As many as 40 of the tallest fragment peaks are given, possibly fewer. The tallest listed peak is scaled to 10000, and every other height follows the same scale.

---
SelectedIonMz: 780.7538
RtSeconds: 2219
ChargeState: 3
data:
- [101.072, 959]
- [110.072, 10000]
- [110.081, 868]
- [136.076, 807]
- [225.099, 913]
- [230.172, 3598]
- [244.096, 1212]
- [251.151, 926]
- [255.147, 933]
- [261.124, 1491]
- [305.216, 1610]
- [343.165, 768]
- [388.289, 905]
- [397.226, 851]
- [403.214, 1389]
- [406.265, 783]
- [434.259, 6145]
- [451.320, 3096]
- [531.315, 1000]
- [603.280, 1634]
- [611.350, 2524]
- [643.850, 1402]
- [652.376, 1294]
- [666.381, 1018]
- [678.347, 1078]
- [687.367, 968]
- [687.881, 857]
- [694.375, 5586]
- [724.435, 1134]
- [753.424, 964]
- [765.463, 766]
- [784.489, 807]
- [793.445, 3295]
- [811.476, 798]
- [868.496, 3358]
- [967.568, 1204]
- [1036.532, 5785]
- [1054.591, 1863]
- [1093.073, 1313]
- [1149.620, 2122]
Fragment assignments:
- 101.072: immonium Q
- 110.072: immonium H
- 136.076: immonium Y
- 225.099: internal HS
- 244.096: internal QD
- 251.151: internal IH
- 261.124: internal PY
- 305.216: cleaved tag
- 343.165: internal VQD
- 397.226: y4-H2O++
- 406.265: a1
- 434.259: b1
- 451.320: y1
- 531.315: b2
- 603.280: internal PYVQD
- 611.350: y2
- 643.850: b8++
- 666.381: a3
- 678.347: b9-H2O++
- 687.367: b9++
- 694.375: b3
- 724.435: y3
- 793.445: b4
- 811.476: y4
- 868.496: y5
- 967.568: y6
- 1036.532: b6
- 1054.591: y7
- 1149.620: b7
Peptide matches:
- [TMTpro]-EPYVQDIHSVGSLC[Carbamidomethyl]K[TMTpro] (90%)
PTMs: a TMTpro tag on the N-terminus, carbamidomethylation on C14 and a TMTpro tag on K15; Chemical formula: C91[13C]14H168N22[15N]4O31S; Calculated mass: 2339.2441 Da; Cleavages seen: 13 of 14; From protein: Rho GTPase-activating protein 32 (Arhgap32, Q811P8); Organism: Mus musculus; Precursor neutral mass: 2339.240 Da; Stretches of unproven order: Q5-D6

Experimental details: Taxonomy: Mus musculus. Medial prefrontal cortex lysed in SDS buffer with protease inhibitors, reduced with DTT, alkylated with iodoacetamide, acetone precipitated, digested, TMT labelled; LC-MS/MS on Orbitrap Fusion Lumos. Recorded for this sample: material: medial prefrontal cortex. Protease used: trypsin. The measurements were made on Orbitrap Fusion Lumos.